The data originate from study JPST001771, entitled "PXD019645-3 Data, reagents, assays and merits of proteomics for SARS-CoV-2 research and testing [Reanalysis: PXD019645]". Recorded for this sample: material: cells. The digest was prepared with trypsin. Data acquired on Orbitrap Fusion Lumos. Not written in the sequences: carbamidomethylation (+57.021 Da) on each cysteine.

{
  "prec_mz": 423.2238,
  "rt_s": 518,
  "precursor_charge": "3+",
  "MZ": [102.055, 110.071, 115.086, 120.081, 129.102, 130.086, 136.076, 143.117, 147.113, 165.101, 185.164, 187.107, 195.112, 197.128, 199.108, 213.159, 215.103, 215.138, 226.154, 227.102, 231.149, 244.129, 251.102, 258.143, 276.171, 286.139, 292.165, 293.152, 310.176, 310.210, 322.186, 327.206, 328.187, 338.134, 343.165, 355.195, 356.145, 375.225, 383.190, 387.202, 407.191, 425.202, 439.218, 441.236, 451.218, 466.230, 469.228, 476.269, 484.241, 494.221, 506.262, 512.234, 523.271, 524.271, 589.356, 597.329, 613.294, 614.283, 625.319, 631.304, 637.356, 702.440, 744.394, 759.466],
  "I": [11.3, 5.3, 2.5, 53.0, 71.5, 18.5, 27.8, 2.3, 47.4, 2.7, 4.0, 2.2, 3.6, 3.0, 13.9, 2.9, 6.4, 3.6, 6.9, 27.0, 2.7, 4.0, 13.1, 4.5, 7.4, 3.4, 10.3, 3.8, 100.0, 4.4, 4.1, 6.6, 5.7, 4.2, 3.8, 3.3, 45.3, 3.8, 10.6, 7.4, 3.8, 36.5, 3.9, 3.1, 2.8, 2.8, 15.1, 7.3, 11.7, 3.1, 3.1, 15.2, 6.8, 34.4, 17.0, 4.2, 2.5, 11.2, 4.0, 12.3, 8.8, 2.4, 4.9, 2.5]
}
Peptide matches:
1) FKPEELVDYK (99%)
Formula: C60H90N12O18
Calculated monoisotopic mass: 1266.6496 Da
Mass error: -0.0 ppm
Bonds covered: 6 of 9
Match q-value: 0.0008
Interpreted peaks: 102.055 -> Imm-E, 120.081 -> Imm-F, 129.102 -> y1-H2O, 130.086 -> y1-NH3, 136.076 -> Imm-Y, 147.113 -> y1, 185.164 -> internal LV-CO, 187.107 -> internal VD-CO, 199.108 -> internal PE-CO, 213.159 -> internal LV, 215.103 -> internal VD, 226.154 -> internal KP, 227.102 -> internal PE, 276.171 -> b2, 292.165 -> y2-H2O, 293.152 -> y2-NH3, 310.176 -> y2, 328.187 -> internal LVD, 338.134 -> internal PEE-H2O, 355.195 -> internal KPE, 356.145 -> internal PEE, 407.191 -> y3-H2O, 425.202 -> y3, 439.218 -> y7-H2O++, 469.228 -> internal PEEL, 484.241 -> internal KPEE, 506.262 -> y4-H2O, 524.271 -> y4, 613.294 -> b5-H2O, 614.283 -> b5-NH3, 631.304 -> b5, 637.356 -> y5, 744.394 -> b6